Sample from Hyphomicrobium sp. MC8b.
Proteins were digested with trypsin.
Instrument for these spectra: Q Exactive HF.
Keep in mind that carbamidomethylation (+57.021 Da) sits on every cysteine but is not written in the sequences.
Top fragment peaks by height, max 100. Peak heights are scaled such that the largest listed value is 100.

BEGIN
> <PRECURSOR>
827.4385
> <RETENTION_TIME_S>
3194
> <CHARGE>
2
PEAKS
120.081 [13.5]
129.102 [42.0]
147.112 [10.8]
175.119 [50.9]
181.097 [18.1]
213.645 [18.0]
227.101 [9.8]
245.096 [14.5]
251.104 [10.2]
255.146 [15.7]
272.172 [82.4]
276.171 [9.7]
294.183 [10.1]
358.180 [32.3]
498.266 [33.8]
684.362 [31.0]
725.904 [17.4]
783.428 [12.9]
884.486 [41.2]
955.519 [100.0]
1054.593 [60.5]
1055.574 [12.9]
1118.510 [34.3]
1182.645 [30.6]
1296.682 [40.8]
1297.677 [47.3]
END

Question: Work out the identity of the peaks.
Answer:
175.119: y1
181.097: b2-CH4SO
227.101: internal-PE
245.096: b2
255.146: y2-NH3
272.172: y2
294.183: b3-CH4SO
358.180: b3
498.266: y4
684.362: y6
783.428: y7
884.486: y8
955.519: y9
1054.593: y10
1182.645: y11
1296.682: y12
1297.677: y12 isotope

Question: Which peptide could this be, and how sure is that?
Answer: M[Oxidation]PLNQVATVSVPEPR
Conf.: secure

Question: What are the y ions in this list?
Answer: y1, y2, y4, y6, y7, y8, y9, y10, y11 and y12.

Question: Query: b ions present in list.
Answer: b2 and b3.

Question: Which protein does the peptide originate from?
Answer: Ribosome-recycling factor (frr, A0A1I7NFZ5, Hyphomicrobium facile), residues 51 to 65 (shared; other genes: 1).